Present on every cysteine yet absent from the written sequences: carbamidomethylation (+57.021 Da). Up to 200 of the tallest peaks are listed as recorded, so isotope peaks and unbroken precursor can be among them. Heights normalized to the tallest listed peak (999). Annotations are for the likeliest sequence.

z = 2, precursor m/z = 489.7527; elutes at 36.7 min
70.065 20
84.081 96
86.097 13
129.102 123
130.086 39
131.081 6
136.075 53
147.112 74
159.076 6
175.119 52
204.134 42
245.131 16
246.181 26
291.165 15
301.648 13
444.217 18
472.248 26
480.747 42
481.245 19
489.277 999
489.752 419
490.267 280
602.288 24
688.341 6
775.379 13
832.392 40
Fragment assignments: imm(P) 70.065, imm(K-17) 84.081, y1-18 129.102, y1-17 130.086, a2 131.081, y1 147.112, b2 159.076, y2 204.134, y3 291.165, b4 444.217, p-18^2+ 480.747, p-18^2+ M+1 481.245, p^2+ 489.752, b6 688.341, b7 775.379, b8 832.392
Candidate: GTERPFSGK
Confidence in the match: 0.99
Modifications: none
Formula: C42H67N13O14
Theoretical neutral mass: 977.4930 Da
Precursor error: -2.2 ppm
Bonds covered: 5 of 8
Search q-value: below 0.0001
Protein match: Peptide methionine sulfoxide reductase MsrB (msrB, Q88LQ6)
Precursor neutral mass: 977.491 Da
Residues whose order the peaks leave open: G1-T2, E3-R4, P5-F6

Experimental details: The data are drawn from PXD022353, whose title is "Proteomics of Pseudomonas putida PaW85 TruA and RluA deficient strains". The sample analysed here came from Pseudomonas putida KT2440. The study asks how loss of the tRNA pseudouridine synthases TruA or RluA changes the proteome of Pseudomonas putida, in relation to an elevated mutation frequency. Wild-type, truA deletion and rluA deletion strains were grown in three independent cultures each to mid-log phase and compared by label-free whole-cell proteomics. Experimental condition: strain: PaW85 (KT2440 isogenic); material: whole cells; genotype: rluA deletion; medium: M9 glucose + casamino acids; time: mid-log phase. Proteolysis was carried out with trypsin. The data come from LTQ Orbitrap XL.